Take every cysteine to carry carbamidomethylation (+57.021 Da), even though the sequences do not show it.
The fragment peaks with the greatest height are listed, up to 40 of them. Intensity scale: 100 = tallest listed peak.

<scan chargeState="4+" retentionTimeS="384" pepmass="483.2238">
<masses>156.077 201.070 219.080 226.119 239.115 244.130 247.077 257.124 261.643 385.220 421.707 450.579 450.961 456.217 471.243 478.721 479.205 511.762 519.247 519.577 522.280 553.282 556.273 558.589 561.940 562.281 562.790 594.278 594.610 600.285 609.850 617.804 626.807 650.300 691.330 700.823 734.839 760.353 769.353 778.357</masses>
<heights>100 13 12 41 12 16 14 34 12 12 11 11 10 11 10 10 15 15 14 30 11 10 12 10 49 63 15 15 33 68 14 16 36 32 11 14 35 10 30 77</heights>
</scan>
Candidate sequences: {"MDKSSQ[Deamidated]ETQRSEHKTH": "near certain, 99%"}
Modifications: deamidation on Q6 | Chemical formula: C76H124N26O31S | Monoisotopic mass: 1928.8647 Da | Precursor mass error: +0.7 ppm | Intensity explained: 70% | Protein: Perilipin-2 (PLIN2, Q99541) | Location: 422-437
Fragment matches:
y1 156.077
y2 257.124
y3 385.220
y4 522.280
y4^2+ 261.643
y8^2+ 511.762
y9^2+ 562.281
y10^2+ 626.807
y11^2+ 691.330
y12^2+ 734.839
y13^2+ 778.357
y13^3+ 519.247
y14^3+ 561.940
y14^4+ 421.707
y15^3+ 600.285
b2 247.077
b14^3+ 558.589
y2-H2O 239.115
y9-H2O^2+ 553.282
y10-H2O^2+ 617.804
y13-H2O^2+ 769.353
a2 219.080
precursor-H2O^4+ 478.721
int(DK) 244.130

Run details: Sample species: Homo sapiens. The sample: material: breast milk. Fragmentation = HCD.